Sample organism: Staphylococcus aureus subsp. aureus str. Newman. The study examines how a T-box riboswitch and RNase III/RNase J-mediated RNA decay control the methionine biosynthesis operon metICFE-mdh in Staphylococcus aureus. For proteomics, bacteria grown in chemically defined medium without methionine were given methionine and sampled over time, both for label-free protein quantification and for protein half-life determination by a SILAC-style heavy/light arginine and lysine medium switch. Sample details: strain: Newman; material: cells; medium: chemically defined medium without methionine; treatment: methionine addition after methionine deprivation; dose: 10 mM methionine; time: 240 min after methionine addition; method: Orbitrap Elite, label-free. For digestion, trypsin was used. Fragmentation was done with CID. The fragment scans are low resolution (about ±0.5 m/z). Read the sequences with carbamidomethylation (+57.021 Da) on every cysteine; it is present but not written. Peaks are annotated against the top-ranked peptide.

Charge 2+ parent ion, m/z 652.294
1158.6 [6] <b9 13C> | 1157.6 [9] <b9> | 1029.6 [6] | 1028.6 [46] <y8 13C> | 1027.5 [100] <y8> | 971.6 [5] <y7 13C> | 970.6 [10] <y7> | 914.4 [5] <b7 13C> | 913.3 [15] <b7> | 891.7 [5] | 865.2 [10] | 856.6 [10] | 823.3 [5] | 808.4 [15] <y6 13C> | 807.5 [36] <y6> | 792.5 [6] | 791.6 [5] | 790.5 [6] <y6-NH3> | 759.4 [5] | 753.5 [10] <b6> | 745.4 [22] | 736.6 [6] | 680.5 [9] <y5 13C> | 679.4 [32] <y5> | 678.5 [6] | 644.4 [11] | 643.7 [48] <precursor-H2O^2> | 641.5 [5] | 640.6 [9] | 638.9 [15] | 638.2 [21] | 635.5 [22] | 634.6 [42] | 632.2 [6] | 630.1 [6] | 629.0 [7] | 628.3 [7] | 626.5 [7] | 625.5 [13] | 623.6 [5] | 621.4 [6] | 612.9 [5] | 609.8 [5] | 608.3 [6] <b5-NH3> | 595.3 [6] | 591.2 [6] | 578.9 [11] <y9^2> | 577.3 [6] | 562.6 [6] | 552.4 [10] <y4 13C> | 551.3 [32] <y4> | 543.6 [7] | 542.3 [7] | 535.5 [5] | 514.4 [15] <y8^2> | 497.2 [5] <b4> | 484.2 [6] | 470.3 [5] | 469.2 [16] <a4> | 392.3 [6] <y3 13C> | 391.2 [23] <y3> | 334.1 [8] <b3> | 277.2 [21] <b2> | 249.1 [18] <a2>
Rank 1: FEGYQQCPFK
P(correct): 99%
Other candidates: none
Formula: C60H82N14O17S
Calculated monoisotopic mass: 1302.5703 Da
Matched intensity: 61%
Cleavages seen: 8 of 9
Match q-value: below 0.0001
Stretches of unproven order: P8-F9